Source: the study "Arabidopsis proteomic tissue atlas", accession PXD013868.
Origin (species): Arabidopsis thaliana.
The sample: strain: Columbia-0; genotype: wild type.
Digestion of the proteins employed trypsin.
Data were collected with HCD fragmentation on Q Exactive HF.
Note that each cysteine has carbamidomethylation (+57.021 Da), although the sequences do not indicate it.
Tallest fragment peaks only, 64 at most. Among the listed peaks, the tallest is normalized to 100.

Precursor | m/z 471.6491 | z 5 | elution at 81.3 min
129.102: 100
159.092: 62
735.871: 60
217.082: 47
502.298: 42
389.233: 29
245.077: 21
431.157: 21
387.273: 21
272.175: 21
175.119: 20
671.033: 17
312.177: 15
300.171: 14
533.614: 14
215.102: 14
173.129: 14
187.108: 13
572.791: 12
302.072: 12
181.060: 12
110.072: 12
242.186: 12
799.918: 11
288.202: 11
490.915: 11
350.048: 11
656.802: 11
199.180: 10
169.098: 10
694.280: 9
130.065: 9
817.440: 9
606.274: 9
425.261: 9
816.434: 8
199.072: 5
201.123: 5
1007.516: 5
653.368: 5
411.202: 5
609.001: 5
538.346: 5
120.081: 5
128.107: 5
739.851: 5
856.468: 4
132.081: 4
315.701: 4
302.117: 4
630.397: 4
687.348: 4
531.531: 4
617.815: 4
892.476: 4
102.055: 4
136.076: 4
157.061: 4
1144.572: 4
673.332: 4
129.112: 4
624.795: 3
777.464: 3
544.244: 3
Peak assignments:
mz,ion
175.12,y1
288.20,y2
387.27,y3
502.30,y4
630.40,y5
315.70,y5 2+
777.46,y6
389.23,y6 2+
892.48,y7
1007.52,y8
1144.57,y9
572.79,y9 2+
687.35,y12 2+
735.87,y13 2+
490.92,y13 3+
799.92,y14 2+
533.61,y14 3+
856.47,y15 2+
609.00,y16 3+
671.03,y17 3+
215.10,b2
187.11,a2
217.08,int(DE-CO)
242.19,int(LK)
245.08,int(DE)
272.18,int(WL-CO)
300.17,int(WL)
431.16,int(DEW)
544.24,int(DEWL)
102.06,imm E
110.07,imm H
120.08,imm F
129.11,imm R
159.09,imm W
Candidates:
* VDEWLLKPSAAHDDFKDVLR, near certain, 99%
Precursor error: +1.0 ppm; Backbone bonds with an ion: 16 of 19; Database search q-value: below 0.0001